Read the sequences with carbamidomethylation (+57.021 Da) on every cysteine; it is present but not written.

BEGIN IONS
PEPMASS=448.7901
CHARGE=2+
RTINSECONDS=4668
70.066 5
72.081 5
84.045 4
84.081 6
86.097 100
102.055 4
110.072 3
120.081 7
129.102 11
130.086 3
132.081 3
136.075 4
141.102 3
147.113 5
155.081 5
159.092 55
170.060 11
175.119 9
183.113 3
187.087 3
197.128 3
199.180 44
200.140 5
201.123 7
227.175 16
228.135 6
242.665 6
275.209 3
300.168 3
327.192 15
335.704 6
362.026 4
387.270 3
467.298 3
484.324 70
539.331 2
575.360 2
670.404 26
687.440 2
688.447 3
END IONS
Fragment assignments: 175.119 [y1 +R], 387.270 [y3 +VI], 484.324 [y4 +P], 242.665 [y4^2], 670.404 [y5 +W], 335.704 [y5^2], 227.175 [b2 +LL], 467.298 [y4-NH3], 327.192 [y5-NH3^2], 199.180 [a2], 197.128 [int(PV)], 300.168 [int(LW)], 70.066 [imm(P)], 72.081 [imm(V)], 86.097 [imm(L/I)], 159.092 [imm(W)]
Call: LLWPVIR - 95%
Mods: none
Elemental formula: C45H73N11O8
Calculated mass: 895.5644 Da
Mass error: +1.4 ppm
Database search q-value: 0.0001
Protein match: Bifunctional coenzyme A synthase (A0A7M7HDD9)
Position in protein: 406-412

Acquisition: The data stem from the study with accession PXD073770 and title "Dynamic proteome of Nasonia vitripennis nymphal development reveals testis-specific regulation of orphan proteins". Derived from Nasonia vitripennis. The proteins were cleaved with trypsin. The measurements were made on Q Exactive HF.